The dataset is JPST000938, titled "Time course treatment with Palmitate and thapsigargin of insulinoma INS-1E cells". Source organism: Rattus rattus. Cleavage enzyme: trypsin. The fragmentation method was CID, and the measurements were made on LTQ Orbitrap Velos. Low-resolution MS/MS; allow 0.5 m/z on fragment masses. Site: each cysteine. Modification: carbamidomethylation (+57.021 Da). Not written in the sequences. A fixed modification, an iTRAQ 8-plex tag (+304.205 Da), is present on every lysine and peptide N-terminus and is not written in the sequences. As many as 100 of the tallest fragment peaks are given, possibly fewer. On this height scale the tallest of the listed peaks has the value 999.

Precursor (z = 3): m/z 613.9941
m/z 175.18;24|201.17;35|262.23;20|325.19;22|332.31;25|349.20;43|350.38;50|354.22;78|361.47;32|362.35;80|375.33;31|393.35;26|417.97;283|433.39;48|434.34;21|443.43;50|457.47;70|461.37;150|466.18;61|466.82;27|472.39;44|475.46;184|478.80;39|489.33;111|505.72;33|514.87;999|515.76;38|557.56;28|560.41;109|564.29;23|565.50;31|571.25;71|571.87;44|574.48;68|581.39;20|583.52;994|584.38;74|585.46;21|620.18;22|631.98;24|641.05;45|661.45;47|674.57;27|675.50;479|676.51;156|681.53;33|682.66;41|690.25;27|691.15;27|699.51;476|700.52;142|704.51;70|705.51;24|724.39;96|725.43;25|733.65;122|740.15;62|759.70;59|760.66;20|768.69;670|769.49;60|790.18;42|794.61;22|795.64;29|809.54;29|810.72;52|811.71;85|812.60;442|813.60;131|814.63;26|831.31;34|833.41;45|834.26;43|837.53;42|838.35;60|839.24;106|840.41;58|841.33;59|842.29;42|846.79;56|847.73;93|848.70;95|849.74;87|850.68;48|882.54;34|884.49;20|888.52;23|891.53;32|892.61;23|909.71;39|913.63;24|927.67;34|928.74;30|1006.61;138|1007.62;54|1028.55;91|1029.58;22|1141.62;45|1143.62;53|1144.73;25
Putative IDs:
#1 SPADGLYVLAEASSR, tentative, 45%
#2 other, tentative, 55%
Identified fragments:
262.23 y2
349.20 y3
733.65 y7
583.52 y11^2
489.33 b2
560.41 b3
675.50 b4
461.37 a2